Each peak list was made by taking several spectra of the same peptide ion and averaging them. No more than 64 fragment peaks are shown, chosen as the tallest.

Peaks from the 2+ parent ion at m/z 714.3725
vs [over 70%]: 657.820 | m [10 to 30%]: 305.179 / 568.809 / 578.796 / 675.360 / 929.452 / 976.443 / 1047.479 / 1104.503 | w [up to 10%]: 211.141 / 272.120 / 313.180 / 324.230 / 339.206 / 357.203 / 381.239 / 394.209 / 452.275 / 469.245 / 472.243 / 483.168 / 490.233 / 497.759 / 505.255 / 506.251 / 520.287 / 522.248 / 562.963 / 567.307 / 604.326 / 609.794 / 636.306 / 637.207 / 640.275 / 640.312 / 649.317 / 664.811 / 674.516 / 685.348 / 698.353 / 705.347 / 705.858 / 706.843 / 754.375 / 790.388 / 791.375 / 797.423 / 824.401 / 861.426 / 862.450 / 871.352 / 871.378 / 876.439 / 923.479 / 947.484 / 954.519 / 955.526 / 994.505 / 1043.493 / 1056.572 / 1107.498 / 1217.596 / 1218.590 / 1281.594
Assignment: LPLGADADAVAEASK
Probability correct: 99%
Other possibilities: none found
Mods: none
Molecular formula: C61H102N16O23
Share of listed intensity explained: 60%
Cleavages seen: 13 of 14
Residues whose order the peaks leave open: A13-S14
Fragment annotation: {"b2+": 211.141, "int AEA": 272.120, "y3+": 305.179, "b3+": 324.230, "b4+": 381.239, "b5+": 452.275, "y5+": 505.255, "y5+ 13C": 506.251, "b6+": 567.307, "y6+": 604.326, "y14-NH3++": 649.317, "y14++": 657.820, "y7+": 675.360, "parent-H2O++": 705.347, "parent-NH3++": 705.858, "y8+": 790.388, "b9+": 824.401, "y9+": 861.426, "b10+": 923.479, "y10+": 976.443, "b11+": 994.505, "y11+": 1047.479, "y12+": 1104.503, "y13+": 1217.596, "y13+ 13C": 1218.590, "b14+": 1281.594}

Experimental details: The sample under study is from Zea mays. Fragmentation by CID.